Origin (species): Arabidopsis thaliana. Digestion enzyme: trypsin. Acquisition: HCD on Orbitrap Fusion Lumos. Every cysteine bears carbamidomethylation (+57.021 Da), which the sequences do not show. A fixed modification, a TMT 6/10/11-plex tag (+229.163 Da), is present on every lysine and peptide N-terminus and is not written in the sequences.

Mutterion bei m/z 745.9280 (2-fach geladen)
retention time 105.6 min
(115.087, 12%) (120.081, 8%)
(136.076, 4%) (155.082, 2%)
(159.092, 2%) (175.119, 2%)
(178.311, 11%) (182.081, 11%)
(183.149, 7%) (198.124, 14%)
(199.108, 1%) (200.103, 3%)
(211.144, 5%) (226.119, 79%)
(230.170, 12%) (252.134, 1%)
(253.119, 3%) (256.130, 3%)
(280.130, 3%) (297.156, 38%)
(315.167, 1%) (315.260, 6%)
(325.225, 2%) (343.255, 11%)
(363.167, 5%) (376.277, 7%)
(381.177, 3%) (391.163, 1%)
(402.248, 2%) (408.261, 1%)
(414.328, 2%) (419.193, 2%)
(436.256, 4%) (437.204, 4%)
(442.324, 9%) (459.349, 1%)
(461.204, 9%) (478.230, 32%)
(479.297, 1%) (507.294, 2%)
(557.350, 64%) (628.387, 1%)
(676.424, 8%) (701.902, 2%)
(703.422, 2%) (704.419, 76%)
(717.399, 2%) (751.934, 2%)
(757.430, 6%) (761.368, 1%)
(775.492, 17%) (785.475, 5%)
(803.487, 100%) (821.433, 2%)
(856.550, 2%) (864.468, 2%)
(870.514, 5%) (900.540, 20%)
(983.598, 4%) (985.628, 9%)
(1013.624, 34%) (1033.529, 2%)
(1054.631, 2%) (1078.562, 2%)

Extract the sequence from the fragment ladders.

From precursor m/z 745.9280 and charge 2+, the neutral mass comes to 1489.841 Da.

y series, C-terminal end first, starting from the mass of water plus a proton (19.018):
y1 182.081: +163.063 = Y
y2 253.119: +71.038 = A
y3 381.177: +128.058 = Q
y4 478.230: +97.053 = P
Last y -> MH+ (whole peptide): 1012.62 = a stretch that the mass alone does not identify

b ions, from the N-terminus, starting at a proton (1.007):
b1 343.255: +342.248 = L/I with the terminal +229.16
b2 442.324: +99.069 = V
b3 557.350: +115.026 = D
b4 704.419: +147.069 = F
b5 803.487: +99.068 = V
b6 900.540: +97.053 = P
b7 1013.624: +113.084 = L/I

The peptide that matches is LVDFVPLPQAY, with a calculated mass of 1489.838 Da. These steps cannot tell L from I.

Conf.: confident, 99%
Explained peaks: 182.08 -> y1 +Y; 253.12 -> y2 +A; 381.18 -> y3 +Q; 478.23 -> y4 +P; 343.26 -> b1 +L; 442.32 -> b2 +V; 557.35 -> b3 +D; 704.42 -> b4 +F; 803.49 -> b5 +V; 900.54 -> b6 +P; 1013.62 -> b7 +L; 363.17 -> y3-H2O; 461.20 -> y4-NH3; 785.48 -> b5-H2O; 315.26 -> a1; 414.33 -> a2; 676.42 -> a4; 775.49 -> a5; 985.63 -> a7; 183.15 -> internal PL-CO; 198.12 -> internal PQ-CO; 200.10 -> internal QA; 211.14 -> internal PL; 226.12 -> internal PQ; 297.16 -> internal PQA; 436.26 -> internal PLPQ; 507.29 -> internal PLPQA; 120.08 -> F immonium; 136.08 -> Y immonium; 230.17 -> intact tag